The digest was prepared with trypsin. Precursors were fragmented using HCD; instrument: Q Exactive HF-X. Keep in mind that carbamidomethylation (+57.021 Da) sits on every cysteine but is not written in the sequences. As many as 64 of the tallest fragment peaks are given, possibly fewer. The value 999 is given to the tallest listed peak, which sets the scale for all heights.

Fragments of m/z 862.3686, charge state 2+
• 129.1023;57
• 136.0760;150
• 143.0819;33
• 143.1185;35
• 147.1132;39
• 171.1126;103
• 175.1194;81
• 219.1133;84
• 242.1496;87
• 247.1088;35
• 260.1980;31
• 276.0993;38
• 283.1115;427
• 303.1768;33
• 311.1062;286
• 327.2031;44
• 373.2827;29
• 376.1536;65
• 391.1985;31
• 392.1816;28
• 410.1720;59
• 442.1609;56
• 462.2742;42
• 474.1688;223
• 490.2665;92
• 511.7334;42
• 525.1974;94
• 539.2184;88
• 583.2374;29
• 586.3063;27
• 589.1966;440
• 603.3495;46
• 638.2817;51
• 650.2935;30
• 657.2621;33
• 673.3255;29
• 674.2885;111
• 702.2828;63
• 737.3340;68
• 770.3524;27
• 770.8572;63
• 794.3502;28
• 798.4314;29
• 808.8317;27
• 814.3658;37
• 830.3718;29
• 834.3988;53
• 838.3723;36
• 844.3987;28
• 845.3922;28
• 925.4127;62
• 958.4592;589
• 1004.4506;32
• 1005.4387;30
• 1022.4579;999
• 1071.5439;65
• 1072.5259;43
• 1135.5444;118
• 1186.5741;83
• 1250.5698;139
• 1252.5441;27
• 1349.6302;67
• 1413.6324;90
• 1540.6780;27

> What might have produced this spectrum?
M(+15.99)YYDLPSTSQAM(+15.99)ER
Probability correct: 0.99

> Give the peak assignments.
175.1194 = y1; 650.2935 = y5; 838.3723 = y7; 925.4127 = y8; 1022.4579 = y9; 511.7334 = y9++; 1135.5444 = y10; 1250.5698 = y11; 1413.6324 = y12; 311.1062 = b2; 474.1688 = b3; 589.1966 = b4; 702.2828 = b5; 673.3255 = y6-CH4SO; 958.4592 = y9-CH4SO; 1004.4506 = y9-H2O; 1005.4387 = y9-NH3; 1071.5439 = y10-CH4SO; 1186.5741 = y11-CH4SO; 1349.6302 = y12-CH4SO; 247.1088 = b2-CH4SO; 410.1720 = b3-CH4SO; 525.1974 = b4-CH4SO; 638.2817 = b5-CH4SO; 283.1115 = a2; 674.2885 = a5; 830.3718 = prec-CH4SO++; 392.1816 = internal-YDL; 442.1609 = internal-YYD; 136.0760 = imm. Y

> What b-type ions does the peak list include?
b2, b3, b4 and b5.

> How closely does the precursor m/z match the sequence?
The calculated m/z comes out at 862.3687, for an error of -0.2 ppm.

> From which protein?
Enhancer of rudimentary homolog (Esi_0274_0017, D7FUP2), residues 18 to 31.